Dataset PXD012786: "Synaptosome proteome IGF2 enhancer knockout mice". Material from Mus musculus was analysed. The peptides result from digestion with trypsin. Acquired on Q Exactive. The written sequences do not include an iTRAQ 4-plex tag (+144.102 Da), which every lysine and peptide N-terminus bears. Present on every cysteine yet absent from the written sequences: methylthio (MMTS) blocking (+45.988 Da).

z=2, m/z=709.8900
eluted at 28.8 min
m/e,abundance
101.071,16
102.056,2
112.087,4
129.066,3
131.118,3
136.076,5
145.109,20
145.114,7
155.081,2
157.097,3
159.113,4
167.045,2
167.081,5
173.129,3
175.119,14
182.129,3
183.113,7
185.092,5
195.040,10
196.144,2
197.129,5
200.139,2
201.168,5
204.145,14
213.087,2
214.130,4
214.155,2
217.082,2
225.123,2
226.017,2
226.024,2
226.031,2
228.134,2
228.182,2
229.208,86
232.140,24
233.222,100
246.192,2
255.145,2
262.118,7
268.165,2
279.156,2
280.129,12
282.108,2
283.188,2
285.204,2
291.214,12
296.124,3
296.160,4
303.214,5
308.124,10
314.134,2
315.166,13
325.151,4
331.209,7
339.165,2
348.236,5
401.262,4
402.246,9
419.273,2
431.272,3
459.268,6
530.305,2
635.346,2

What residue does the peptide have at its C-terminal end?
Lysine, written K.

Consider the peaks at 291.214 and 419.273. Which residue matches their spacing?
Taking the difference yields 128.059, in agreement with glutamine (Q), residue mass 128.059.

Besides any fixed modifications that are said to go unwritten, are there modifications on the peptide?
Negative.

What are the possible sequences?
SVQIDPSEQK [99%]

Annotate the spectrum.
291.214: y1 +K, 419.273: y2 +Q, 635.346: y4 +SE, 232.140: b1 +S, 331.209: b2 +V, 459.268: b3 +Q, 401.262: y2-H2O, 402.246: y2-NH3, 530.305: y3-H2O, 204.145: a1, 303.214: a2, 431.272: a3, 101.071: imm Q, 102.056: imm E, 145.109: whole tag

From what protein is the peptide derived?
Ankyrin repeat and sterile alpha motif domain-containing protein 1B (Anks1b, Q8BIZ1), residues 1222 to 1231.

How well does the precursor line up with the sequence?
We calculate m/z 709.8901, so the error is -0.1 ppm.

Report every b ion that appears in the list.
b1, b2 and b3.

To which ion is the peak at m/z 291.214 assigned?
Assignment for m/z 291.214: y1, i.e. the last residue (K), charge 1+.